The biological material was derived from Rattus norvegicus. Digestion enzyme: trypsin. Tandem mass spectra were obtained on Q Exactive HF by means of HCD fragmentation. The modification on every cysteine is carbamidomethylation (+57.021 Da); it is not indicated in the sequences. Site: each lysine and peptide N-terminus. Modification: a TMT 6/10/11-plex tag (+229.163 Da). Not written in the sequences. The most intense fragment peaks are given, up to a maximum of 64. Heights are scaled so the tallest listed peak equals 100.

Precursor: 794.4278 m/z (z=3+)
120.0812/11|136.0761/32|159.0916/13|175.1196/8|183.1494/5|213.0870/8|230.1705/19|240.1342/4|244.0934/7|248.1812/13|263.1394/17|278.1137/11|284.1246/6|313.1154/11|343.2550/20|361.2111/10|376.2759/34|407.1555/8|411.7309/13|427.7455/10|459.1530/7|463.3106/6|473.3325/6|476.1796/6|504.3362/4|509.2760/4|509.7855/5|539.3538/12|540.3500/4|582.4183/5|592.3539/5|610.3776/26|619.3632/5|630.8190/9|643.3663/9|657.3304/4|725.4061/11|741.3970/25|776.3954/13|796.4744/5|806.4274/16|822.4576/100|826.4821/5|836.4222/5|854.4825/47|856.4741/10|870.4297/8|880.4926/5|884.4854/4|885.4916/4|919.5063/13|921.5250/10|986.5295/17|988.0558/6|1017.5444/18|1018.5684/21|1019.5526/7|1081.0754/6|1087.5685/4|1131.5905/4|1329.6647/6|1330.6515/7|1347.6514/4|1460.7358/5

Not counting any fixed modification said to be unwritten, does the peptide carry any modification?
No modification to report.

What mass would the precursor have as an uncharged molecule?
It comes to 2380.262 Da, via (m/z − 1.00728) × 3.

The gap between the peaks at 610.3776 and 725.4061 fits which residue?
The distance between the peaks is 115.0285, which fits the residue mass of aspartate (D), 115.0269.

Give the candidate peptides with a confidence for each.
  MPPWIYNESLVPDAYK 99%

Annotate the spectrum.
376.2759: y1
610.3776: y3
725.4061: y4
822.4576: y5
411.7309: y5²⁺
921.5250: y6
361.2111: b1
741.3970: b4
854.4825: b5
1017.5444: b6
1131.5905: b7
1347.6514: b9
1460.7358: b10
826.4821: a5
213.0870: internal-PD
244.0934: internal-NE
278.1137: internal-YN
284.1246: internal-PDA
407.1555: internal-YNE
136.0761: immonium Y
159.0916: immonium W
230.1705: intact tag